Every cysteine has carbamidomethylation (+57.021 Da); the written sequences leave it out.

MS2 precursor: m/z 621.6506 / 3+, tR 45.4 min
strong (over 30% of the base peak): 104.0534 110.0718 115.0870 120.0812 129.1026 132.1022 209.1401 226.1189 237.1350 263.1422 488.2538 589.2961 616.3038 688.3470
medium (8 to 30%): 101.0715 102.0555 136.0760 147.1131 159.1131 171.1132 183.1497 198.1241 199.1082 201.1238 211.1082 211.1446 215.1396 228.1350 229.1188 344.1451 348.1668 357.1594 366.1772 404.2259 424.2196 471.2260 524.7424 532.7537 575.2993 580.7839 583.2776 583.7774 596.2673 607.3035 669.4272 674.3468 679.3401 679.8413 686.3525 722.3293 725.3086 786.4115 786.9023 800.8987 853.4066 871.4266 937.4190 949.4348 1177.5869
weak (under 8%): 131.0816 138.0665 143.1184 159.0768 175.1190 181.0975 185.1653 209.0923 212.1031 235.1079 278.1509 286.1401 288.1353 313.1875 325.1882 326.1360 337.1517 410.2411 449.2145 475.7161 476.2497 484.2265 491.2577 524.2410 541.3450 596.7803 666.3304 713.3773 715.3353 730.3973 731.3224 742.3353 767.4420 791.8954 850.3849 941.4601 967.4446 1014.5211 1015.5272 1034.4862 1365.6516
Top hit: HVETEEKNPLPTPQML (99%)
Calculated mass: 1861.9244 Da
Mass error: +3.0 ppm
Explained intensity: 61%
Cleavages seen: 12 of 15
Peptide ends: one end was not made by the enzyme
Order taken from the database: H1-V2, T4-E5, P13-Q14
Assigned peaks:
101.0715 → immonium Q
102.0555 → immonium E
104.0534 → immonium M
110.0718 → immonium H
132.1022 → y1
171.1132 → int. PT-CO
181.0975 → int. PT-H2O
183.1497 → int. PL-CO
198.1241 → int. PQ-CO
199.1082 → int. PT
201.1238 → int. VE-CO
209.1401 → a2
211.1082 → int. VE-H2O
211.1446 → int. PL
212.1031 → int. NP
226.1189 → int. PQ
229.1188 → int. VE
237.1350 → b2
263.1422 → y2
325.1882 → int. NPL
348.1668 → b3-H2O
357.1594 → int. PQM
366.1772 → b3
424.2196 → int. PTPQ
449.2145 → b4-H2O
471.2260 → y4-NH3
475.7161 → b8-NH3²⁺
484.2265 → b8²⁺
488.2538 → y4
524.2410 → b9-NH3²⁺
524.7424 → b9-NH3²⁺ iso1
532.7537 → b9²⁺
580.7839 → b10-NH3²⁺
589.2961 → y5
596.2673 → b5
679.3401 → b12-H2O²⁺
679.8413 → b12-NH3²⁺
686.3525 → y6
688.3470 → b12²⁺
725.3086 → b6
791.8954 → b14-H2O²⁺
800.8987 → b14²⁺
853.4066 → b7
949.4348 → b8-H2O
967.4446 → b8
1177.5869 → b10

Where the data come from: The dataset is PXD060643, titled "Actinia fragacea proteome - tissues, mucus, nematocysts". The sample was taken from Actinia fragacea. Sample details: extract: SDT buffer protein extract, trypsin digest. Enzymatic digestion was performed using trypsin. Note that the data were acquired on Q Exactive HF with HCD fragmentation.